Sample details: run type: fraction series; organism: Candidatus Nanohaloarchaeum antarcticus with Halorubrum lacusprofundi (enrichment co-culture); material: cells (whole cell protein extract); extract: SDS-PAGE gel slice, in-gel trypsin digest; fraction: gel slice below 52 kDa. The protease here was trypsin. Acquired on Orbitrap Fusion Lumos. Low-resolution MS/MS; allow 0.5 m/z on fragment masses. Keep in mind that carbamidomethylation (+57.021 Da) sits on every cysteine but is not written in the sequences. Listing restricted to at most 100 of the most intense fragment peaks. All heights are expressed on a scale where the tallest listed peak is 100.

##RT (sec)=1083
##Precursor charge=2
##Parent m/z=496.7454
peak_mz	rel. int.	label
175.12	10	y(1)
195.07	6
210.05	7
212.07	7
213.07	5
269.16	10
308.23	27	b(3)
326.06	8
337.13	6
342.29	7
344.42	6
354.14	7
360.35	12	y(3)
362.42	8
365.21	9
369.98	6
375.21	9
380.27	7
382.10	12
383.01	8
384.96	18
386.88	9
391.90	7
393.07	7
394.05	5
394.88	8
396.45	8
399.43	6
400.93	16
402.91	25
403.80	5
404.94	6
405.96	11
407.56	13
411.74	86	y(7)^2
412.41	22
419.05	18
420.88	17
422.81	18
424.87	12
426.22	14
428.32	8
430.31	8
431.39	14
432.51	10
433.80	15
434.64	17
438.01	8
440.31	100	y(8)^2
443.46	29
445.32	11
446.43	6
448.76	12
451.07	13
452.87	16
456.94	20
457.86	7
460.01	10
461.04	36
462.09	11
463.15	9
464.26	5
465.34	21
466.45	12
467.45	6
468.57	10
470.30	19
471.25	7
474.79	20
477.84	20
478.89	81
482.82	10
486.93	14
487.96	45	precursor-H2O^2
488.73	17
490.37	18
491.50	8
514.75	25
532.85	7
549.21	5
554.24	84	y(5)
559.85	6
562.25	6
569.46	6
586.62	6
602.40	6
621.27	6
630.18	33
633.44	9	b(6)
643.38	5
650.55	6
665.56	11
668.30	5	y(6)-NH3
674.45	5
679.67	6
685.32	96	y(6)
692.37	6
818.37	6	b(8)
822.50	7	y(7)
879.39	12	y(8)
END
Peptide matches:
* IGHMGHNAR [almost certain]
Molecular formula: C40H65N17O11S; Precursor error: -0.8 ppm; Explained intensity: 32%; Cleavages seen: 6 of 8; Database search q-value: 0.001; Measured neutral mass: 991.476 Da; Order taken from the database: G5-H6, N7-A8